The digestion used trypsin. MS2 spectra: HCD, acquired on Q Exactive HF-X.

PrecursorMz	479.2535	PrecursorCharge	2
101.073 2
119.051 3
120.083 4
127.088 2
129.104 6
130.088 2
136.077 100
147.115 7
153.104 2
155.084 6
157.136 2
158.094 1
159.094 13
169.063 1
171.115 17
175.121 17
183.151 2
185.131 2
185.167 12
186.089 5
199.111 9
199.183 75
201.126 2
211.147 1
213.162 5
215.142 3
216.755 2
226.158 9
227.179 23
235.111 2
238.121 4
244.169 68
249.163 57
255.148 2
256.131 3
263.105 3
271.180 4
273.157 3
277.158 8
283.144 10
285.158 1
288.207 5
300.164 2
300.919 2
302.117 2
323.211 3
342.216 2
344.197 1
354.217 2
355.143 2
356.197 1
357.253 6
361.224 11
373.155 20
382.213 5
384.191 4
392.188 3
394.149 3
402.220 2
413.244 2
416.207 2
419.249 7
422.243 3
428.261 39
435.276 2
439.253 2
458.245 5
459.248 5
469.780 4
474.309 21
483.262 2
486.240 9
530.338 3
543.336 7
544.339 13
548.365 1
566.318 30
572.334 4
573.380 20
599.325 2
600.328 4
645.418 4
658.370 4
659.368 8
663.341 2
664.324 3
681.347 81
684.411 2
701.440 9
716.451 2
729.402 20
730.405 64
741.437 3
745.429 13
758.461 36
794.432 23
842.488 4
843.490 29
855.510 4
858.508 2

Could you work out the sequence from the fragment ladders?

Precursor (2+) at m/z 479.2535: neutral mass 956.492 Da.

Reading the y ions from the C-terminus, with water plus a proton (19.018) as the start:
y1 175.121: +156.103 = R
y2 288.207: +113.086 = L/I
y3 419.249: +131.042 = M
y4 566.318: +147.069 = F
y5 681.347: +115.029 = D
y6 794.432: +113.085 = L/I
Final y -> MH+: 163.07 = Y

b ladder from the N-terminus, baseline proton = 1.007:
b2 277.158: +276.151 = maybe L/I + Y; order not shown
b3 392.188: +115.030 = D

Match = YLDFMIR, mass (calc.) = 956.479 Da. The masses do not tell L from I, so that choice is not read from the ladders.

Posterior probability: 99%
Explained peaks: [(136.077, "Y immonium"), (681.347, "y5"), (249.163, "a2"), (566.318, "y4"), (794.432, "y6"), (175.121, "y1"), (277.158, "b2"), (419.249, "y3"), (288.207, "y2"), (120.083, "F immonium"), (271.180, "y2-17"), (392.188, "b3"), (394.149, "int(DFM)"), (664.324, "y5-17"), (402.220, "y3-17"), (663.341, "y5-18"), (158.094, "y1-17")]
Probably mixed in: ILADWLPK (2+, m/z 478.29): y1 147.115, b2 227.179, y2 244.169, y3 357.253, b4 413.244, y4 543.336, b5 599.325, y6 729.402, y7 842.488